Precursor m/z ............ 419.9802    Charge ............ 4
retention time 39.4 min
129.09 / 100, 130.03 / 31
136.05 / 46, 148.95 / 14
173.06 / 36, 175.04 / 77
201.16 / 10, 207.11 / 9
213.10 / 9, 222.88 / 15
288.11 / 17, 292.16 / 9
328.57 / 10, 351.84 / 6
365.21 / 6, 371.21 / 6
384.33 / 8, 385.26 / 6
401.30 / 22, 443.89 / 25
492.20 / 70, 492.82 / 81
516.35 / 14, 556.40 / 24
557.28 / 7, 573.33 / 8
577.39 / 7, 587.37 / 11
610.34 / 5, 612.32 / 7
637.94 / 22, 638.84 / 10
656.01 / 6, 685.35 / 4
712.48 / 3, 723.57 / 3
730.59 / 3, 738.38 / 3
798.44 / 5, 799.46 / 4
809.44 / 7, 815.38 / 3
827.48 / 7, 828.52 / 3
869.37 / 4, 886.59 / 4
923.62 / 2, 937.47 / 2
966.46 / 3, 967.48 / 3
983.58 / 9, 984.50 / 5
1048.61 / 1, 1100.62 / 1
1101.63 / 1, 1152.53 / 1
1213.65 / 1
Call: DSSLYKPALEELRR (99%)
Chemical formula: C73H121N21O24; Monoisotopic mass: 1675.8893 Da; Mass error: +1.4 ppm; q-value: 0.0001; Order taken from the database: D1-L4, L12-R13
Interpreted peaks: {"136.05": "imm(Y)", "175.04": "y1", "222.88": "y3^2", "328.57": "y8^3", "351.84": "y5^2", "443.89": "y7^2", "492.20": "y8^2", "556.40": "y9^2", "573.33": "y4", "637.94": "y10^2", "798.44": "y6-17", "815.38": "y6", "869.37": "y7-17", "886.59": "y7", "966.46": "y8-17", "983.58": "y8", "984.50": "y8 M+1"}

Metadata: The sample comes from Xenopus laevis. The study asks why the histone variant H3.3, and in particular its serine 31, is required for Xenopus gastrulation. Biotinylated H3.3 N-terminal tail peptides (wild type, S31A, phospho-mimic S31D) were used as baits in pull-downs from interphase or mitotic Xenopus egg extracts to identify proteins attracted or repelled by the S31 change. Sample conditions: material: egg extract; extract: biotinylated H3.3 N-terminal tail peptide pull-down, streptavidin beads. Proteolytic enzyme: trypsin. Fragmentation was carried out by HCD, with Orbitrap Fusion as the instrument. Fragment masses are of low resolution, good to about 0.5 m/z.